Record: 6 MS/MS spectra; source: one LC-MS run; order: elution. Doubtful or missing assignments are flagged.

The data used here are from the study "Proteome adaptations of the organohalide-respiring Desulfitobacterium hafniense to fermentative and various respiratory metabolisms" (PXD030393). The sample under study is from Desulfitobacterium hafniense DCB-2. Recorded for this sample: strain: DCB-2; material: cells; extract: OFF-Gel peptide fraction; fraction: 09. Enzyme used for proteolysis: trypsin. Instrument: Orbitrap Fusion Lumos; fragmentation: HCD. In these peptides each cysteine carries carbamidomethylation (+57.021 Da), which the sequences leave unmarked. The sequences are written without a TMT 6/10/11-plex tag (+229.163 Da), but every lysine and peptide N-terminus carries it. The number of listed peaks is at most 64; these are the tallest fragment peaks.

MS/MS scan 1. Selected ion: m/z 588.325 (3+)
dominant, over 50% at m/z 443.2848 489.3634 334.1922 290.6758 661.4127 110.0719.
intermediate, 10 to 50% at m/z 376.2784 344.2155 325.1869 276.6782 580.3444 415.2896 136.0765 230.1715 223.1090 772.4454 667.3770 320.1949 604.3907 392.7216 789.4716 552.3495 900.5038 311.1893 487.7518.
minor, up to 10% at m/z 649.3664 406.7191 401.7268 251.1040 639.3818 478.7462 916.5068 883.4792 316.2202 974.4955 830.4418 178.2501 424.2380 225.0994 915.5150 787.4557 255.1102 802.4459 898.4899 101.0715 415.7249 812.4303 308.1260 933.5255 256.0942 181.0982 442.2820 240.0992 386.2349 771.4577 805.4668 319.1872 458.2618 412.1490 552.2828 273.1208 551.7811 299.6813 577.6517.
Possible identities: no peptide assigned
Observed mass: 1761.953 Da

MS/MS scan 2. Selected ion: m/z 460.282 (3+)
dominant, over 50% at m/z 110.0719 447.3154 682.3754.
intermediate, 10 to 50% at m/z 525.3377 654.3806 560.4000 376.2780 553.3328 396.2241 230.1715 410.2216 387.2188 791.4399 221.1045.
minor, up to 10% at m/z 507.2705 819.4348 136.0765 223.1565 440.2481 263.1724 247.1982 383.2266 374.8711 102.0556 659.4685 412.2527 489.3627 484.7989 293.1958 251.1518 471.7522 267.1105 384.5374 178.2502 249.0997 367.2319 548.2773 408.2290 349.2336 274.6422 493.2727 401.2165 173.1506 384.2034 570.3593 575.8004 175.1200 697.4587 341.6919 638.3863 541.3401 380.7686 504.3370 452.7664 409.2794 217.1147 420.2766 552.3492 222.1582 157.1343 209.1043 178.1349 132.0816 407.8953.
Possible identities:
1. H[Oxidation]GLEHLAK | 75%
Observed mass: 1377.824 Da
Peak labels:
immonium H	110.07
y2	447.32
b4	682.38
a3	525.34
a4	654.38
y3	560.40
y1	376.28
b3	553.33
cleaved tag	230.17
b5(2+)	410.22
a5	791.44
b5	819.43
internal HL-CO	223.16
b2	440.25
b1	383.23
immonium E	102.06
a2	412.25
internal HL	251.15
internal EH	267.11
internal EH-H2O	249.10
y4(2+)	349.23
b7-H2O(2+)	493.27
b5-H2O(2+)	401.22
y4	697.46
b4(2+)	341.69

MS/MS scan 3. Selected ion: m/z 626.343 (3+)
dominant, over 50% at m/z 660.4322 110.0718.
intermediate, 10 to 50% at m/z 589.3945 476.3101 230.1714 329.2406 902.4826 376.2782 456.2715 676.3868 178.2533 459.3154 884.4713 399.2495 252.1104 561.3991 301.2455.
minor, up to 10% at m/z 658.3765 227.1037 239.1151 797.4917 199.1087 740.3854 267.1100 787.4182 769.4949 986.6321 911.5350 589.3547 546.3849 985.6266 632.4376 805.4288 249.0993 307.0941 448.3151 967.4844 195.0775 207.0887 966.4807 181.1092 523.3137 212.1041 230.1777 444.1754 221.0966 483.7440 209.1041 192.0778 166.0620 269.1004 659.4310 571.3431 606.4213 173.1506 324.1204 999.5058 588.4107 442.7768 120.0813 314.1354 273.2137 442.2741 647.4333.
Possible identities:
1. VFIAHNPESNM[Dioxidation]K | 90%
Mods: dioxidation on M11; From protein: 5-methylthioadenosine/S-adenosylhomocysteine deaminase (mtaD, B8FRL9); Observed mass: 1876.007 Da
Peak labels:
b4	660.43
immonium H	110.07
b3	589.39
b2	476.31
cleaved tag	230.17
b1	329.24
y1	376.28
b6(2+)	456.27
b5(2+)	399.25
internal HN	252.11
a3	561.40
a1	301.25
internal PE	227.10
b5	797.49
internal PE-CO	199.11
y4	740.39
a5	769.49
b6	911.54
a4	632.44
a2	448.32
y6 13C	967.48
y6	966.48
internal AH-CO	181.11
internal NP	212.10
y6(2+)	483.74
internal AH	209.10
immonium F	120.08
internal PES	314.14

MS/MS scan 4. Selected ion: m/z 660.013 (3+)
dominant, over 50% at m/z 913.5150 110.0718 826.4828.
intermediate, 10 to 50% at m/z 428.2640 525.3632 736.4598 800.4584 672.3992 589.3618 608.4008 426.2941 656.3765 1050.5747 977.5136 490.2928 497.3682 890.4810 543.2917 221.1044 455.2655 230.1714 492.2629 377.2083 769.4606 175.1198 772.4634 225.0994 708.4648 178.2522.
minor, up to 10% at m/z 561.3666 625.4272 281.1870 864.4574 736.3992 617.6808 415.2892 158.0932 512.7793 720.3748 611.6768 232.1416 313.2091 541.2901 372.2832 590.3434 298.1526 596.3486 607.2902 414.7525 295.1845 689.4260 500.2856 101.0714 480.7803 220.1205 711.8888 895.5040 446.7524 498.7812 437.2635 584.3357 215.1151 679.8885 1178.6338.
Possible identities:
1. M[Dioxidation]LVMQHSGLLDLM[Oxidation]GR | 45%
2. MLVM[Dioxidation]QHSGLLDLM[Oxidation]GR | 25%
Observed mass: 1977.017 Da
Peak labels for the leading candidate:
y9-CH4SO	913.52
immonium H	110.07
y8-CH4SO	826.48
y4-CH4SO	428.26
y6-CH4SO	656.38
y10-CH4SO	1050.57
y9	977.51
y8	890.48
y5-CH4SO	543.29
cleaved tag	230.17
y4	492.26
y7-CH4SO	769.46
y1	175.12
b5	864.46
b4	736.40
y1-NH3	158.09
y6	720.37
y2	232.14
y5	607.29
immonium Q	101.07
y2-NH3	215.12
y11-CH4SO	1178.63

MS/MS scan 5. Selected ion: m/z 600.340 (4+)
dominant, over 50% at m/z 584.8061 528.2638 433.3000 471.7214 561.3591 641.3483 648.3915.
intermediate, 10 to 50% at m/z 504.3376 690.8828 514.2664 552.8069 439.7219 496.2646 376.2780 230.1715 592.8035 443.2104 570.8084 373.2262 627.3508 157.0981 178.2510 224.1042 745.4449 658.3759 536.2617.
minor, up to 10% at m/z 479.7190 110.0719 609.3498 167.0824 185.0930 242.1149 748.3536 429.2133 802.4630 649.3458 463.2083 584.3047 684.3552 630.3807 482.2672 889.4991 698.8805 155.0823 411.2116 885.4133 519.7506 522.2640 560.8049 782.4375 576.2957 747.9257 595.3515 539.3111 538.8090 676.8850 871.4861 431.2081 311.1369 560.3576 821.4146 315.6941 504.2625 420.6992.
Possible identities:
1. M[Dioxidation]EQNHGLLIVLSGPSGAGK | 90%
Mods: dioxidation on M1; From protein: Guanylate kinase (gmk, Q24TX4); Observed mass: 2397.331 Da
Peak labels:
y2	433.30
y4	561.36
y5	648.39
y3	504.34
y1	376.28
cleaved tag	230.17
b8(2+)	592.80
y6(2+)	373.23
internal SGP-H2O	224.10
y6	745.44
b7(2+)	536.26
b6(2+)	479.72
immonium H	110.07
internal SGP	242.11
y7	802.46
b9(2+)	649.35
y5-H2O	630.38
y8	889.50
b10(2+)	698.88
y8-H2O	871.49
y5-H2O(2+)	315.69

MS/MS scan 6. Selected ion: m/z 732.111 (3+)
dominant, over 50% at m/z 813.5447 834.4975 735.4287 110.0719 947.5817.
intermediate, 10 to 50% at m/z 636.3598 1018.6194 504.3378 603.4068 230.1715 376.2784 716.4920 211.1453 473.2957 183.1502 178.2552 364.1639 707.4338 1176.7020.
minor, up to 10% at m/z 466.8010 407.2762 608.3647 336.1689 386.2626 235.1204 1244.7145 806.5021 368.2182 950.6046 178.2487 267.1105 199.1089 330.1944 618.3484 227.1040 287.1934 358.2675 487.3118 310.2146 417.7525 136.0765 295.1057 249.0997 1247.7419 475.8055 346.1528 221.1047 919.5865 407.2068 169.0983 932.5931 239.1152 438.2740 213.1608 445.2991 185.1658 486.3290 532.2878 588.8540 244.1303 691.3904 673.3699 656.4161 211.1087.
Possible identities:
1. GVSYVVLAPEHPLVQK | 99%
Mods: only the fixed ones; From protein: Leucine--tRNA ligase (leuS, B8FUR3); Observed mass: 2193.311 Da; Peptide ends: one end was not made by the enzyme
Peak labels:
y5	813.54
b6	834.50
b5	735.43
immonium H	110.07
b7	947.58
b4	636.36
b8	1018.62
y2	504.34
y3	603.41
cleaved tag	230.17
y1	376.28
y4	716.49
internal PL	211.15
b3	473.30
internal PL-CO	183.15
internal PEH	364.16
a5	707.43
y8	1176.70
y5(2+)	407.28
a4	608.36
b2	386.26
internal HP	235.12
b10	1244.71
a6	806.50
y6	950.60
internal EH	267.11
internal PE-CO	199.11
b4-H2O	618.35
internal PE	227.10
b1	287.19
a2	358.27
y2-NH3	487.31
internal PLV	310.21
immonium Y	136.08
internal EH-H2O	249.10
y9	1247.74
y6(2+)	475.81
internal PEH-H2O	346.15
a7	919.59
internal AP	169.10
internal EH-CO	239.12
internal PLVQ	438.27
internal VL	213.16
a3	445.30
internal VL-CO	185.17
y2-H2O	486.33
y8(2+)	588.85
b11(2+)	691.39
internal PEHPLV	673.37